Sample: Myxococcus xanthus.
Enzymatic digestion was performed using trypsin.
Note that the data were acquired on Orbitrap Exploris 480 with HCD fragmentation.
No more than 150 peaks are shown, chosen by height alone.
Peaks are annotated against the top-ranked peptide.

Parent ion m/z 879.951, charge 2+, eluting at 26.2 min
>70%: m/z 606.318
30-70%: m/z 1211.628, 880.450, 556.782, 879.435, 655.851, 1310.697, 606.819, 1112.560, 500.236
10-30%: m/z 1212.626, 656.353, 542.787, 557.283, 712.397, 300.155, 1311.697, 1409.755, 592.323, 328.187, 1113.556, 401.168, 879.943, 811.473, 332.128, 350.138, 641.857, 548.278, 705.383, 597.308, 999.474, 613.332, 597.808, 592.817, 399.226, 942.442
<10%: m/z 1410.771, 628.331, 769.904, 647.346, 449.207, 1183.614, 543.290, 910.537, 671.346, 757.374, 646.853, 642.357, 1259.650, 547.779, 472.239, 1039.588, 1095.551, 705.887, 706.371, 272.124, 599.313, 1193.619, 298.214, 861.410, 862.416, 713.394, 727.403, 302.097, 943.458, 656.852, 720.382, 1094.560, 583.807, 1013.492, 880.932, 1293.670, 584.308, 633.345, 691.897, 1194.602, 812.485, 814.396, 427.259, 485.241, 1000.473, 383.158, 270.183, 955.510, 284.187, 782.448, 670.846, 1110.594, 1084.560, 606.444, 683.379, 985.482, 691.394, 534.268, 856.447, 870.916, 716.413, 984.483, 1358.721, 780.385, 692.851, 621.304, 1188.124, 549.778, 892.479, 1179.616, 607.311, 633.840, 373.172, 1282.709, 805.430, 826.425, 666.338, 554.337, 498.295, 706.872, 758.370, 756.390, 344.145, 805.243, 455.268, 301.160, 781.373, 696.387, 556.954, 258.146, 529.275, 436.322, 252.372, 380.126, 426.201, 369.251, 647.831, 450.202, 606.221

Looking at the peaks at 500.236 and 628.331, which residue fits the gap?
They sit 128.095 apart, and that matches lysine (K) (residue mass 128.095).

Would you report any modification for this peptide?
Modifications to report: none.

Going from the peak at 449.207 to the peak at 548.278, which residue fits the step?
The gap amounts to 99.071; the matching residue is valine (V) at residue mass 99.068.

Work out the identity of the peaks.
y3+ = 350.138, y4+ = 449.207, y5+ = 548.278, y6+ = 647.346, b3+ = 272.124, b4+ = 401.168, b5+ = 500.236, b6+ = 628.331, b7+ = 757.374, b8+ = 814.396, b10+ = 999.474, b11+ = 1112.560, b11++ = 556.782, b12+ = 1211.628, b12++ = 606.318, b13+ = 1310.697, b13++ = 655.851, b14+ = 1409.755, b14++ = 705.383, b15++ = 769.904, b16++ = 805.430, y3-H2O+ = 332.128, b4-H2O+ = 383.158, b11-H2O+ = 1094.560, b11-H2O++ = 547.779, b12-H2O+ = 1193.619, b12-NH3+ = 1194.602, b12-H2O++ = 597.308, b13-NH3+ = 1293.670, b13-H2O++ = 646.853, b14-H2O++ = 696.387, a4+ = 373.172, a5+ = 472.239, a11+ = 1084.560, a13+ = 1282.709, internal KE = 258.146, internal GLV = 270.183, internal VVV = 298.214, internal VEA = 300.155, internal GDE = 302.097, internal VVE = 328.187, internal DEV = 344.145, internal GLVV = 369.251, internal VVEA = 399.226, internal VEA 13C = 301.160, b11++ 13C = 557.283, b12-H2O++ 13C = 597.808, b12++ 13C = 606.819, b13++ 13C = 656.353, b13++ 13C2 = 656.852, b14++ 13C = 705.887, b10+ 13C = 1000.473, b11+ 13C = 1113.556, b12+ 13C = 1212.626, b13+ 13C = 1311.697

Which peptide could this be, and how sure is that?
VGDEVKEGQGLVVVEAM (confidence 99%)

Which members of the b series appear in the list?
b3, b4, b5, b6, b7, b8, b10, b11, b12, b13, b14, b15 and b16.